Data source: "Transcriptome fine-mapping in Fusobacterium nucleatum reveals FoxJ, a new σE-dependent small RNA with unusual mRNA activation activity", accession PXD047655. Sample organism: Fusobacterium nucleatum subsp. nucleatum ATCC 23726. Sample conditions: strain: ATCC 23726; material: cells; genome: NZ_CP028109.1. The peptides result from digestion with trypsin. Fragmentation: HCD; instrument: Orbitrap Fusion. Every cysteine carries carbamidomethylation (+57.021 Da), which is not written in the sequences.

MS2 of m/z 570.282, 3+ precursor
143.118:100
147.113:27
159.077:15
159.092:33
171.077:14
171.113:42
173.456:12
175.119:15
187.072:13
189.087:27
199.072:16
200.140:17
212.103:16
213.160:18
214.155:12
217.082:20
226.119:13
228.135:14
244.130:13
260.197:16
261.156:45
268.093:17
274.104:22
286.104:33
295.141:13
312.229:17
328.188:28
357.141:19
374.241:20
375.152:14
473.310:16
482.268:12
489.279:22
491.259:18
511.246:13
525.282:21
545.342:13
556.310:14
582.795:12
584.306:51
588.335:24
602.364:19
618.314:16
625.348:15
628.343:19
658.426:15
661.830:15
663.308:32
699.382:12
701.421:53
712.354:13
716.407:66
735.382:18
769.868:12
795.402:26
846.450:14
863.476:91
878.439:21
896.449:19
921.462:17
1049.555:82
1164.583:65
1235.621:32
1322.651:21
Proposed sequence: VADTSADWFNIRGEK
Confidence: very strong, 99%
Mods: none; Elemental formula: C75H113N21O25; Intensity explained: 56%; Backbone bonds with an ion: 11 of 14; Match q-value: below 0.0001; Precursor neutral mass: 1707.824 Da; Stretches of unproven order: V1-A2, R12-E14
Annotated peaks: 143.118 is a2, 863.476 is y7, 1049.555 is y8, 716.407 is y6, 1164.583 is y9, 171.113 is b2, 159.092 is immonium W, 1235.621 is y10, 147.113 is y1, 189.087 is internal-TS, 489.279 is y4, 274.104 is internal-SAD, 1322.651 is y11, 525.282 is y8++, 217.082 is internal-DT, 602.364 is y5, 200.140 is internal-NI-CO, 199.072 is internal-DT-H2O, 618.314 is y10++, 159.077 is internal-SA, 661.830 is y11++, 171.077 is internal-TS-H2O, 375.152 is internal-ADTS, 846.450 is y7-NH3, 228.135 is internal-NI, 187.072 is internal-AD, 712.354 is y12++, 699.382 is y6-NH3, 769.868 is y13++, 582.795 is y9++